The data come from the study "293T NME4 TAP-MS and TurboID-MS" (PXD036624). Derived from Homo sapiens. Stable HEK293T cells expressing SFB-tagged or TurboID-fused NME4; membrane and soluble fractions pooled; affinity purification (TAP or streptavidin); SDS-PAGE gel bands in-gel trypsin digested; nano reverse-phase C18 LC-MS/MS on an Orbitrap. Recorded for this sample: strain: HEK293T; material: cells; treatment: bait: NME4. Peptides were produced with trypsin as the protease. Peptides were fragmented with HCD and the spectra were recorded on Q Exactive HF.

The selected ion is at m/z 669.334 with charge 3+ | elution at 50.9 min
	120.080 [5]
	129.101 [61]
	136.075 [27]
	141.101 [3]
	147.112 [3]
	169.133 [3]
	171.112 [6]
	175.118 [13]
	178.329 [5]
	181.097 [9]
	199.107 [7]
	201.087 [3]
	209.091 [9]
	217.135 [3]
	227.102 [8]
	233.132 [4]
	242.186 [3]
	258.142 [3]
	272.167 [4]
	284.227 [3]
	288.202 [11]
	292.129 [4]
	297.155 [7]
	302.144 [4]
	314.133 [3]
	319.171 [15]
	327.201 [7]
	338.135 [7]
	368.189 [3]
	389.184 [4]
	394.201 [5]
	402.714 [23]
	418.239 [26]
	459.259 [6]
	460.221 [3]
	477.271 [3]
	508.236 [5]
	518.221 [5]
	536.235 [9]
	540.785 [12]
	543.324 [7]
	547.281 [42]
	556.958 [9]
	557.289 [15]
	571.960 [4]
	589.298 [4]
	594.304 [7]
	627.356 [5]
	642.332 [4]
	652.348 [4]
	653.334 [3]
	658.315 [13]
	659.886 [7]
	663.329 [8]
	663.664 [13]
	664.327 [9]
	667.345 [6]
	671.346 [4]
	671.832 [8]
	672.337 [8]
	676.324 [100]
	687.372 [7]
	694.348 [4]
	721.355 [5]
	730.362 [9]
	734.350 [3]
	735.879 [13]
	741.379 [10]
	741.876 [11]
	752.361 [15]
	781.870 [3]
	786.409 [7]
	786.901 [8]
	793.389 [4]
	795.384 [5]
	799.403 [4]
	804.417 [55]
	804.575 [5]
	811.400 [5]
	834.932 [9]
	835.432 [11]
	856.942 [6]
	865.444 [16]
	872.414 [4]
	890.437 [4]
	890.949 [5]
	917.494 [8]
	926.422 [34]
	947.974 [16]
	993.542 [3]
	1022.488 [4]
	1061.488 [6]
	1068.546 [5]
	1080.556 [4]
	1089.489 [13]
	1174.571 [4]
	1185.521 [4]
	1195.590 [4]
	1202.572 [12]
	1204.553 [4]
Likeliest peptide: (pyro)-QPEPTKFDYLKEEVGSR 99%
Chemical formula: C90H136N22O30
Monoisotopic mass: 2004.9793 Da
Cleavages seen: 15 of 16
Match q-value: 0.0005
Protein match: Arginine-hydroxylase NDUFAF5, mitochondrial (NDUFAF5, Q5TEU4)
Location: 62-78
Protein's organism: Homo sapiens
Residues whose order the peaks leave open: G15-S16
Interpreted peaks:
ion	m/z
y6	676.324
y7	804.417
y5	547.281
b8	926.422
Y immonium	136.075
y4	418.239
y7^2	402.714
y16^2	947.974
y3	319.171
internal PTKFDY	752.361
y14^3 isotope	557.289
y1	175.118
p-17^3	663.664
y12^2	735.879
b9	1089.489
y6-18	658.315
b10	1202.572
y9^2	540.785
y14^2 isotope	835.432
b12^2	730.362
a2	181.097
y14^3	556.958
y14^2	834.932
b5	536.235
b6	664.327
b2	209.091
internal PE	227.102
p-18^3	663.329
y8	917.494
y11^2 isotope	672.337
y11^2	671.832
b3	338.135
y13^2	786.409
internal PT	199.107
internal PTK	327.201
y8^2	459.259
internal PT-28	171.112
a9	1061.488
y15-17^2	890.949
F immonium	120.080
b7	811.400
a5	508.236
y7-17^2	394.201
b5-18	518.221
b12-18^2	721.355
a10	1174.571
b7-18	793.389
y10	1195.590
y10-18^2	589.298
y15-18^2	890.437
y9	1080.556
y3-17	302.144
internal LK	242.186
internal KE	258.142